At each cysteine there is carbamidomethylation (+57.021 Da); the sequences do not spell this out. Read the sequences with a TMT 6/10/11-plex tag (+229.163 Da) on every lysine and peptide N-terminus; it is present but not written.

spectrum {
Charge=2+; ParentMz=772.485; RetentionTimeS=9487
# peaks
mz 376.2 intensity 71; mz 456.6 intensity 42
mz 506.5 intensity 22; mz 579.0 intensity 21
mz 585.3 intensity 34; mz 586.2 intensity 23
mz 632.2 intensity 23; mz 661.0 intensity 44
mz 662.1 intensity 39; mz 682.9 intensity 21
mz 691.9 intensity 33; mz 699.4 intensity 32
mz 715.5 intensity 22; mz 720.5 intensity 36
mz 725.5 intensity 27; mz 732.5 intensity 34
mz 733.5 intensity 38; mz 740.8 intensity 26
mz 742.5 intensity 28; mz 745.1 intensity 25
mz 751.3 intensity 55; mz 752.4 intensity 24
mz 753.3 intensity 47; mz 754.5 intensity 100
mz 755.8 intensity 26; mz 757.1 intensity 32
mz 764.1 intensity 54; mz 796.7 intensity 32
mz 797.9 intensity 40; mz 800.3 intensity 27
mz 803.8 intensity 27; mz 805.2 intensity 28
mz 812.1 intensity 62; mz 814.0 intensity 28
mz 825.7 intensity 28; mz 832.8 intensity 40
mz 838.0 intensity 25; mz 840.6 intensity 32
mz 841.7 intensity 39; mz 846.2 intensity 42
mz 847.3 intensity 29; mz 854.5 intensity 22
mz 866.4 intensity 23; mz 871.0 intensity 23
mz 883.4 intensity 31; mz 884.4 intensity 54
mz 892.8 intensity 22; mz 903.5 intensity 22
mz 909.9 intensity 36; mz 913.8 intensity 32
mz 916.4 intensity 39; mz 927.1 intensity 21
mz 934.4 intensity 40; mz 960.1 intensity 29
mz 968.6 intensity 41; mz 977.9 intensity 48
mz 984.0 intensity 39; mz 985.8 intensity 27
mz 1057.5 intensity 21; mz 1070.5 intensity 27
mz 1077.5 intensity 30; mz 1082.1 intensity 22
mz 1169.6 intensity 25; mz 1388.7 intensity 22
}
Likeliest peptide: LLENIAWVK [0.70]; or LLENLAWVK [0.25]
Ions assigned, assuming the first: 376.2 -> y1, 732.5 -> y4, 585.3 -> b3, 699.4 -> b4, 883.4 -> b6, 715.5 -> y4-NH3, 1070.5 -> y7-H2O, 866.4 -> b6-NH3

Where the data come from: This one is from Homo sapiens. Digestion: trypsin. Instrument: Orbitrap Fusion (fragmentation by CID). MS2 resolution: low (0.5 m/z tolerance).